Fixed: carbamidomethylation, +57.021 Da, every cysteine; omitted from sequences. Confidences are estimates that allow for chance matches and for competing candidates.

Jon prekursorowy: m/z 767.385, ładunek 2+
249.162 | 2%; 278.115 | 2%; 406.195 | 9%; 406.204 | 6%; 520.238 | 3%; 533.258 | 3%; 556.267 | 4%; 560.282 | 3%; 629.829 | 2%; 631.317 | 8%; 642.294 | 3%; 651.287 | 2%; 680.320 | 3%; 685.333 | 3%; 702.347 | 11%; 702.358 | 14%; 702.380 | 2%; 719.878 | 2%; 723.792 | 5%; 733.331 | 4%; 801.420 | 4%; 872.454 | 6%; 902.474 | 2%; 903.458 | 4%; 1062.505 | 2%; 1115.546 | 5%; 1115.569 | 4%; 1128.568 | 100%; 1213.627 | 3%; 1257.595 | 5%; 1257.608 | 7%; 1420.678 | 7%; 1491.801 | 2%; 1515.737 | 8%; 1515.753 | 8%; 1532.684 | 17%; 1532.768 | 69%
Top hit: IYEPETVAAQQER - 99%
Modifications: none; Chemical formula: C66H104N18O24; Share of listed intensity explained: 49%; Bonds covered: 8 of 12; Measured neutral mass: 1532.755 Da; Residues the ladder does not order: P4-E5, Q10-R13
Ion assignments:
y4	560.28
y5	631.32
y6	702.36
y7	801.42
y8	902.47
y10	1128.57
y11	1257.61
y12	1420.68
b3	406.20
b6	733.33
b8	903.46
y6-NH3	685.33
y10-NH3^2+	556.27
a2	249.16

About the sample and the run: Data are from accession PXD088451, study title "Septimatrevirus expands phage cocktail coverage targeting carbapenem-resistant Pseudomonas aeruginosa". Enzyme: trypsin. Spectra were acquired on timsTOF HT.